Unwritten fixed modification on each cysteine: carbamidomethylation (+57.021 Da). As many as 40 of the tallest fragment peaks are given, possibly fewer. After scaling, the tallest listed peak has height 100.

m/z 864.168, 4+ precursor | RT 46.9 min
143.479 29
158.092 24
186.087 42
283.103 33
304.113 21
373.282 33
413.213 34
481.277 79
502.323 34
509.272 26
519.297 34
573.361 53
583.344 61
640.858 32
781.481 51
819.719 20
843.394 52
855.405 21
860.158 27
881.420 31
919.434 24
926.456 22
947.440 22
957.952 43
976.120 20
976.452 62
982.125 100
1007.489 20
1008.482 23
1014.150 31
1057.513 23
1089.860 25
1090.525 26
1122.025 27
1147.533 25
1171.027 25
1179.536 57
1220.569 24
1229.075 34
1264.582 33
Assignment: NANLISTDIAVDNDVNMEEDDKPGPSRPATVR - 60%
Measured neutral mass: 3452.643 Da
Fragment matches:
143.479 29 unknown
158.092 24 a2+
186.087 42 b2+
283.103 33 b3-NH3+
304.113 21 int. STD
373.282 33 unknown
413.213 34 b4+
481.277 79 unknown
502.323 34 unknown
509.272 26 b5-NH3+
519.297 34 y10++
573.361 53 unknown
583.344 61 y11++
640.858 32 y12++
781.481 51 unknown
819.719 20 unknown
843.394 52 unknown
855.405 21 unknown
860.158 27 unknown
881.420 31 unknown
919.434 24 unknown
926.456 22 unknown
947.440 22 unknown
957.952 43 unknown
976.120 20 unknown
976.452 62 unknown
982.125 100 unknown
1007.489 20 unknown
1008.482 23 unknown
1014.150 31 unknown
1057.513 23 unknown
1089.860 25 unknown
1090.525 26 unknown
1122.025 27 unknown
1147.533 25 unknown
1171.027 25 unknown
1179.536 57 unknown
1220.569 24 unknown
1229.075 34 unknown
1264.582 33 unknown

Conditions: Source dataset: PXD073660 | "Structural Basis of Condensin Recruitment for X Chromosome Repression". Derived from Caenorhabditis elegans. Sample details: treatment: BS3 cross-linking; dose: 0.5 mM BS3; extract: in-gel trypsin digest of cross-linked bands. Cleaved with trypsin. Measurements were performed with Orbitrap Ascend as the instrument.